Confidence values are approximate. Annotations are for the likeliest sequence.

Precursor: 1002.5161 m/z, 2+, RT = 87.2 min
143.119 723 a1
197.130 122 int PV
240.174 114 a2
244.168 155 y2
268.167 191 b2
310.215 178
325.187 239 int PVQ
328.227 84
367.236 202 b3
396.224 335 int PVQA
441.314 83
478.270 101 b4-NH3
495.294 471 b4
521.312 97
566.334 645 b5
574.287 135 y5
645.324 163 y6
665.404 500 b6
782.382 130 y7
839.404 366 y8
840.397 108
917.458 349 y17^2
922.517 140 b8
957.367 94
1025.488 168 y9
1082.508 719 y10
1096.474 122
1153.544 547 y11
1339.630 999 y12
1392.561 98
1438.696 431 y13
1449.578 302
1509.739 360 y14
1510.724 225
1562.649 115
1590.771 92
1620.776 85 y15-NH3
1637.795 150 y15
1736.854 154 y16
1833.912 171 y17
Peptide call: (cam)-IPVQAVWAGWGHASENPK (85%)
Mods: carbamidomethylation on the N-terminus | Chemical formula: C92H134N26O25 | Calculated mass: 2003.0013 Da | Backbone bonds with an ion: 14 of 17 | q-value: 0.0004 | Order not fixed by the main ion series: S14-N16, P17-K18

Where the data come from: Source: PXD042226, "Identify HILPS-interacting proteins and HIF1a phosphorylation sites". Organism: Homo sapiens. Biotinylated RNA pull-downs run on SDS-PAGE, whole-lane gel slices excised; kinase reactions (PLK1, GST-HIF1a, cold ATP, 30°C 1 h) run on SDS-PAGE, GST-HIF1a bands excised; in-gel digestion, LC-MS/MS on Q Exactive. Sample details: material: RNA pull-down eluate; treatment: bait: biotinylated antisense HILPS RNA (control). The peptides result from digestion with trypsin. The measurements used Q Exactive as the mass spectrometer and HCD for fragmentation.